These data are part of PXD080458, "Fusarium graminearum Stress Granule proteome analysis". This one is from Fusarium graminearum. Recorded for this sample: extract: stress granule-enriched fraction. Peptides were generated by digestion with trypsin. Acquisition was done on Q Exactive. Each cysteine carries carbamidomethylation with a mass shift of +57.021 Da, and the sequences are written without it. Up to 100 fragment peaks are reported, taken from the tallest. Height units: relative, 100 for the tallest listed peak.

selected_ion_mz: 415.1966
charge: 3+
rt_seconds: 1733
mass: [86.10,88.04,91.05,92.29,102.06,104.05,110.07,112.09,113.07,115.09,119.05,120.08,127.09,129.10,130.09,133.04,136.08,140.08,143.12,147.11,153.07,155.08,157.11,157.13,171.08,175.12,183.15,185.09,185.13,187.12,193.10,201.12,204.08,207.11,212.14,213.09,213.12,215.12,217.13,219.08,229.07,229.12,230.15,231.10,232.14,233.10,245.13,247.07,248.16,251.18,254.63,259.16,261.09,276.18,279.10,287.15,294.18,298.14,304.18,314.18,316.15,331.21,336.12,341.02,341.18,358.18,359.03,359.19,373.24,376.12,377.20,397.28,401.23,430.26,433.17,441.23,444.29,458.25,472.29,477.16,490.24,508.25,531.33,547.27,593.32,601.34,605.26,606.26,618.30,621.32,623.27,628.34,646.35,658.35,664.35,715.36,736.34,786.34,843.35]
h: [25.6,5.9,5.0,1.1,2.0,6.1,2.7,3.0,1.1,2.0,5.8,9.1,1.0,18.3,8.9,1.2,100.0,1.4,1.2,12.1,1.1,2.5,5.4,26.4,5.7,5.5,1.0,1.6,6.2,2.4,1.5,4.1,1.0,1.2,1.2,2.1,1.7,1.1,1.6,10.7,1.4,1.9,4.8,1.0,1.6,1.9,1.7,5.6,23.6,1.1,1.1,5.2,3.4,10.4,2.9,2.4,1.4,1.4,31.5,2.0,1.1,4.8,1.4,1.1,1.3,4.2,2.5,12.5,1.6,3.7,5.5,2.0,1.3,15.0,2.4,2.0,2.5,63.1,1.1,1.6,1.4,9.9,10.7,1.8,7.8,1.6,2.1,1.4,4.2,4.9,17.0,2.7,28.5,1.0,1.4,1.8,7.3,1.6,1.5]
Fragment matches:
y1 +K	147.11
y2 +T	248.16
y3 +E	377.20
y4 +M	508.25
y4(2+)	254.63
y5 +D	623.27
y6 +Y	786.34
y7 +G	843.35
b2 +RF	304.18
b3 +P	401.23
b4 +G	458.25
b5 +Y	621.32
b6 +D	736.34
y1-18	129.10
y1-17	130.09
y2-18	230.15
y3-18	359.19
y4-18	490.24
y5-18	605.26
b2-17	287.15
b4-17	441.23
a2	276.18
a3	373.24
a4	430.26
a5	593.32
int PG-28	127.09
int PG	155.08
int ET-18	213.09
int FP-28	217.13
int DM-28	219.08
int ET	231.10
int ME-28	233.10
int FP	245.13
int DM	247.07
int ME	261.09
int YD	279.10
int GYD	336.12
int DME	376.12
int PGYD	433.17
int DMET	477.16
immonium D	88.04
immonium E	102.06
immonium M	104.05
immonium R-17	112.09
immonium F	120.08
immonium Y	136.08
Best hit: RFPGYDMETK, probability 99%
Modifications: none; Calculated monoisotopic mass: 1242.5703 Da; Error: -1.9 ppm; Cleavages seen: 8 of 9; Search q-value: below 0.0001; From protein: Large ribosomal subunit protein uL18 C-terminal eukaryotes domain-containing protein (FUG_LOCUS178998, A0A2H3GVD0); Protein positions: 181-190; Organism: Gibberella zeae; Stretches of unproven order: R1-F2